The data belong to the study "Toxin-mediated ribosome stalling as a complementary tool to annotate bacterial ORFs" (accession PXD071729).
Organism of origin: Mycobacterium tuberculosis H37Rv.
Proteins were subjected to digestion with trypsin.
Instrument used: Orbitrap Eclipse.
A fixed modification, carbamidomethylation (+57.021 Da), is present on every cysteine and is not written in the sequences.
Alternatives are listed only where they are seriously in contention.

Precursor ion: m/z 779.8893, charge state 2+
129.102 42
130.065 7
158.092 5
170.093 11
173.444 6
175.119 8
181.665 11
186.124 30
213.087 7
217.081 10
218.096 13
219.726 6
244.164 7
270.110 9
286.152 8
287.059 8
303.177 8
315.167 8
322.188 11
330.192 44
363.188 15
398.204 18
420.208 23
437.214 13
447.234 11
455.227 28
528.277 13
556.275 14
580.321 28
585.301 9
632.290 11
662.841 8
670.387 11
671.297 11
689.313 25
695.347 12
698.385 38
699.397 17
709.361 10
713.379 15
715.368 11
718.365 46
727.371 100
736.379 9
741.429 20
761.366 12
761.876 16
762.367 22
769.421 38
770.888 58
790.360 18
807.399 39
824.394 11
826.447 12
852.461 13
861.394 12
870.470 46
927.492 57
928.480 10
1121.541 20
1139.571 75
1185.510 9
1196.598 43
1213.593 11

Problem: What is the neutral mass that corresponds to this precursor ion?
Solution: 1557.764 Da, from (m/z − 1.00728) × 2.

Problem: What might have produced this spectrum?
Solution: ERELGLATGPDGKES (prob. 99%)

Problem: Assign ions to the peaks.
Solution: 363.188 y3; 420.208 y4; 632.290 y6; 689.313 y7; 790.360 y8; 861.394 y9; 715.368 y14^2; 286.152 b2; 528.277 b4; 585.301 b5; 698.385 b6; 769.421 b7; 870.470 b8; 927.492 b9; 1139.571 b11; 1196.598 b12; 662.841 b13^2; 727.371 b14^2; 217.081 y2-H2O; 671.297 y7-H2O; 852.461 b8-H2O; 718.365 b14-H2O^2; 670.387 a6; 741.429 a7; 770.888 parent-H2O^2; 186.124 int. GK; 213.087 int. PD; 270.110 int. GPD; 315.167 int. GKE; 398.204 int. PDGK